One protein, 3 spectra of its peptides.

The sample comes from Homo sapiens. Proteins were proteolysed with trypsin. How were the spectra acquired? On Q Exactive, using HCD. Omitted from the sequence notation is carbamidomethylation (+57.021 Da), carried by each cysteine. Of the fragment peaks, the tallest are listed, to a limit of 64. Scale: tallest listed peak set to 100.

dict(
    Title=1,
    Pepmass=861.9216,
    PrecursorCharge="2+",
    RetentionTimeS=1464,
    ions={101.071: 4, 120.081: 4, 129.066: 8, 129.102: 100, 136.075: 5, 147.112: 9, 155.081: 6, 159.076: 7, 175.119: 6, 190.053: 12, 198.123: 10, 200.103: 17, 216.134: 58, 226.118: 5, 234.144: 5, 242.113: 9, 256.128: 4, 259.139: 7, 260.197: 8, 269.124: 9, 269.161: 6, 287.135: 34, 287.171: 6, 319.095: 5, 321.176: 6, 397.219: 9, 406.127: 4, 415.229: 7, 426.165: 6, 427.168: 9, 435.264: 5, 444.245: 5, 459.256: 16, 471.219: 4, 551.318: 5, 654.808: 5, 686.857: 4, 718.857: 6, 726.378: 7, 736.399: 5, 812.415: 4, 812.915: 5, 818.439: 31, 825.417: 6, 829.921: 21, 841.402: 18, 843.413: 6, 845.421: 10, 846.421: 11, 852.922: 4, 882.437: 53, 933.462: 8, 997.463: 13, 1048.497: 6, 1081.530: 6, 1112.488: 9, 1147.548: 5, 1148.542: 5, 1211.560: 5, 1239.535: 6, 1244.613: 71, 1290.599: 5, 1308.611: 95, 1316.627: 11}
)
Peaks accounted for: 147.11 -> y1, 260.20 -> y2, 551.32 -> y4, 882.44 -> y7, 997.46 -> y8, 1112.49 -> y9, 1211.56 -> y10, 1308.61 -> y11, 654.81 -> y11++, 718.86 -> y12++, 129.07 -> b2, 200.10 -> b3, 287.14 -> b4, 415.23 -> b5, 726.38 -> b8, 841.40 -> b9, 129.10 -> y1-H2O, 818.44 -> y7-CH4SO, 933.46 -> y8-CH4SO, 1048.50 -> y9-CH4SO, 1244.61 -> y11-CH4SO, 1290.60 -> y11-H2O, 686.86 -> y12-CH4SO++, 269.12 -> b4-H2O, 397.22 -> b5-H2O, 101.07 -> a2, 259.14 -> a4, 829.92 -> p-CH4SO++, 852.92 -> p-H2O++, 269.16 -> internal ASK-H2O, 287.17 -> internal ASK, 136.08 -> imm(Y)
Ranked matches: {"GAASKPVDDPSM[Oxidation]YQLK": "very strong, 99%"}

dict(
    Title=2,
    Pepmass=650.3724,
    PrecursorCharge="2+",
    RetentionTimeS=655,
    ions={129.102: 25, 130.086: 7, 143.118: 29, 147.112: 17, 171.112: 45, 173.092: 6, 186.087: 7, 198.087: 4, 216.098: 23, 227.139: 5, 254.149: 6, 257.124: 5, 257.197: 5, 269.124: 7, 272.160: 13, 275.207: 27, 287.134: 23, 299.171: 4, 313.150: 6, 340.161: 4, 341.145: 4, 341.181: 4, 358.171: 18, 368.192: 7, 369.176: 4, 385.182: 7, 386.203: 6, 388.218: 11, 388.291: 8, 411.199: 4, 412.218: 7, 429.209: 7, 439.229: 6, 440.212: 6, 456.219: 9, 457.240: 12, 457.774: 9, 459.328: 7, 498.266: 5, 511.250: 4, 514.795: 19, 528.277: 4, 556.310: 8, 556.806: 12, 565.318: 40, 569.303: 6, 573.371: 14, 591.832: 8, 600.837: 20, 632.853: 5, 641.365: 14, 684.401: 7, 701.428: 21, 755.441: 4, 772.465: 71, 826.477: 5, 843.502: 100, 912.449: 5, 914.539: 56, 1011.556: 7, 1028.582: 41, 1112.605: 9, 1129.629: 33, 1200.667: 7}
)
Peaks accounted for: 147.11 -> y1, 275.21 -> y2, 388.29 -> y3, 459.33 -> y4, 573.37 -> y5, 701.43 -> y6, 772.47 -> y7, 843.50 -> y8, 914.54 -> y9, 457.77 -> y9++, 1028.58 -> y10, 514.80 -> y10++, 1129.63 -> y11, 565.32 -> y11++, 1200.67 -> y12, 600.84 -> y12++, 171.11 -> b2, 272.16 -> b3, 386.20 -> b4, 457.24 -> b5, 528.28 -> b6, 912.45 -> b10, 129.10 -> y1-H2O, 130.09 -> y1-NH3, 257.20 -> y2-H2O, 684.40 -> y6-NH3, 755.44 -> y7-NH3, 826.48 -> y8-NH3, 1011.56 -> y10-NH3, 1112.61 -> y11-NH3, 556.31 -> y11-H2O++, 556.81 -> y11-NH3++, 591.83 -> y12-H2O++, 254.15 -> b3-H2O, 368.19 -> b4-H2O, 369.18 -> b4-NH3, 439.23 -> b5-H2O, 440.21 -> b5-NH3, 511.25 -> b6-NH3, 143.12 -> a2, 641.37 -> p-H2O++, 173.09 -> internal AT, 186.09 -> internal NA, 198.09 -> internal TN-H2O, 216.10 -> internal TN, 257.12 -> internal NAA, 269.12 -> internal ATN-H2O, 287.13 -> internal ATN, 299.17 -> internal NAI, 358.17 -> internal ATNA, 385.18 -> internal AAQN
Ranked matches: {"VATNAAAQNAIKK": "very strong, 99%"}

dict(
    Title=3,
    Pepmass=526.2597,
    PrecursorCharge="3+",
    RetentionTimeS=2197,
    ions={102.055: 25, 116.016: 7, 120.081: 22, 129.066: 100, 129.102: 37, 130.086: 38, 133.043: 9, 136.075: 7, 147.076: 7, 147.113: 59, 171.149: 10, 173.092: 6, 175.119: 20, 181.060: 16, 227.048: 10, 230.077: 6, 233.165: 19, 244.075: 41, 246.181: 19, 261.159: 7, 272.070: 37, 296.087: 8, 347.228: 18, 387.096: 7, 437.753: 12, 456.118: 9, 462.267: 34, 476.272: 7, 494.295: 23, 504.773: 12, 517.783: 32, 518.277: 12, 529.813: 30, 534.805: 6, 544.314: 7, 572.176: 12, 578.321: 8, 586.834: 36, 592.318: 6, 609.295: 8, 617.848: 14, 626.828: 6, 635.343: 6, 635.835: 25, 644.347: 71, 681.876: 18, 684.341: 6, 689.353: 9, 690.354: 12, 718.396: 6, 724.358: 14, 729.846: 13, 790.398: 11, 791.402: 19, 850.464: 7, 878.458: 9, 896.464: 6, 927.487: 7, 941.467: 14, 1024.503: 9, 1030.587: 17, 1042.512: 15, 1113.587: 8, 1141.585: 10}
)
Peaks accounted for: 147.11 -> y1, 246.18 -> y2, 347.23 -> y3, 476.27 -> y4, 718.40 -> y6, 437.75 -> y7++, 494.30 -> y8++, 529.81 -> y9++, 586.83 -> y10++, 644.35 -> y11++, 724.36 -> y12++, 129.10 -> y1-H2O, 130.09 -> y1-NH3, 578.32 -> y10-NH3++, 635.34 -> y11-H2O++, 635.84 -> y11-NH3++, 272.07 -> b2-H2O, 387.10 -> b3-H2O, 572.18 -> b5-H2O, 102.06 -> a1, 230.08 -> internal DN, 133.04 -> imm(C(cam))
Ranked matches: {"ECDNALRELETVK": "very strong, 99%"}

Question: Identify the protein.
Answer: Talin-2 (TLN2, Q9Y4G6).